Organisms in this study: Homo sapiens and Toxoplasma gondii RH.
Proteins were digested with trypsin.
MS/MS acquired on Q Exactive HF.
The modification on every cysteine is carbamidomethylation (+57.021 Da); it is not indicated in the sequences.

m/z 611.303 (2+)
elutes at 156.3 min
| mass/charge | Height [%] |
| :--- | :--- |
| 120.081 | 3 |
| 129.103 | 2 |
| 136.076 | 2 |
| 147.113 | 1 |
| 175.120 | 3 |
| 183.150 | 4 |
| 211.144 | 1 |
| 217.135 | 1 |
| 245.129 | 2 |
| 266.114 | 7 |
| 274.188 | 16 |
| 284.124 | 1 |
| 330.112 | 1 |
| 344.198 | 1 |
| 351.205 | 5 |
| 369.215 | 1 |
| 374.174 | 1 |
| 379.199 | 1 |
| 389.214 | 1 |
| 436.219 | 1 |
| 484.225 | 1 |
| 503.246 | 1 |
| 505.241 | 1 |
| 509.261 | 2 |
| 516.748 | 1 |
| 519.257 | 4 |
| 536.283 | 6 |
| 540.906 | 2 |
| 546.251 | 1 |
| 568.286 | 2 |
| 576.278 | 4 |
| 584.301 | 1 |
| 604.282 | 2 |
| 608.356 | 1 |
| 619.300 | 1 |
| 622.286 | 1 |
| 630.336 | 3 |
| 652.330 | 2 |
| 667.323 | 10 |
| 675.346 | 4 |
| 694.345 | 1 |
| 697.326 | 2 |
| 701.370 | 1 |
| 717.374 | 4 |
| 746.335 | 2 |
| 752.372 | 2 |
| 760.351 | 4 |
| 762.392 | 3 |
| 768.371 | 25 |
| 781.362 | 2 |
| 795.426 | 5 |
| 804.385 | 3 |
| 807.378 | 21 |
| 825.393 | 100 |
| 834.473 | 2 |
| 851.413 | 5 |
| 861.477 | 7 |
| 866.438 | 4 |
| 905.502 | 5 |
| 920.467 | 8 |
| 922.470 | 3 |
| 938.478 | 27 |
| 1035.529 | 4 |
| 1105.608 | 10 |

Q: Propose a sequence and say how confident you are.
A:
- EGPLGTMFDVR, 0.99

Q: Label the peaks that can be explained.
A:
y1 +R: 175.120
y2 +V: 274.188
y3 +D: 389.214
y4 +F: 536.283
y5 +M: 667.323
y6 +T: 768.371
y7 +G: 825.393
y8 +L: 938.478
y9 +P: 1035.529
b3 +EGP: 284.124
y4-NH3: 519.257
y7-H2O: 807.378
y8-H2O: 920.467
y9-H2O++: 509.261
b3-H2O: 266.114
b4-H2O: 379.199
b5-H2O: 436.219
internal PL-CO: 183.150
internal PL: 211.144
internal PLGT: 369.215
immonium F: 120.081